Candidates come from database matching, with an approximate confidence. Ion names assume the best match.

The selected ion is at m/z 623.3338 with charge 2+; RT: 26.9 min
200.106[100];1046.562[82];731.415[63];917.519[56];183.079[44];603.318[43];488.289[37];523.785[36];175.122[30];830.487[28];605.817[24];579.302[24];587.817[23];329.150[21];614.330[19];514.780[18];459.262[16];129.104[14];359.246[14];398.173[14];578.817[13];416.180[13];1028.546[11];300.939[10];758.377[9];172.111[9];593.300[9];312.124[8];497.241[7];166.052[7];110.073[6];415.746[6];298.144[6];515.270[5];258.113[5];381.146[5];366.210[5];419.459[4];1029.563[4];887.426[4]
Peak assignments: y1 at 175.122, y3 at 359.246, y4 at 488.289, y5 at 603.318, y6 at 731.415, y6(2+) at 366.210, y7 at 830.487, y7(2+) at 415.746, y8 at 917.519, y8(2+) at 459.262, y9 at 1046.562, y9(2+) at 523.785, y10(2+) at 587.817, b2 at 200.106, b3 at 329.150, b4 at 416.180, b7 at 758.377, b8 at 887.426, y9-H2O at 1028.546, y9-H2O(2+) at 514.780, y9-NH3(2+) at 515.270, y10-NH3(2+) at 579.302, b2-NH3 at 183.079, b3-NH3 at 312.124, b4-H2O at 398.173, b5-H2O at 497.241, a2 at 172.111, precursor-H2O(2+) at 614.330, int. QE at 258.113
Match: AQESVKDEAIR, probability 99%
Mods: none
Molecular formula: C51H88N16O20
Calculated mass: 1244.6361 Da
Error: +13.6 ppm
Bonds covered: 9 of 10
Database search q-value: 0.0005
Observed mass: 1244.653 Da
Order not fixed by the main ion series: A9-I10

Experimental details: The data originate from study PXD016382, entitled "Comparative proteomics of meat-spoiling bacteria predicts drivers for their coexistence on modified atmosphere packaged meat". Sample conditions: material: bacterial cells; medium: meat simulation medium; time: exponential growth phase. Proteolysis: trypsin. Setup: Q Exactive HF-X, HCD.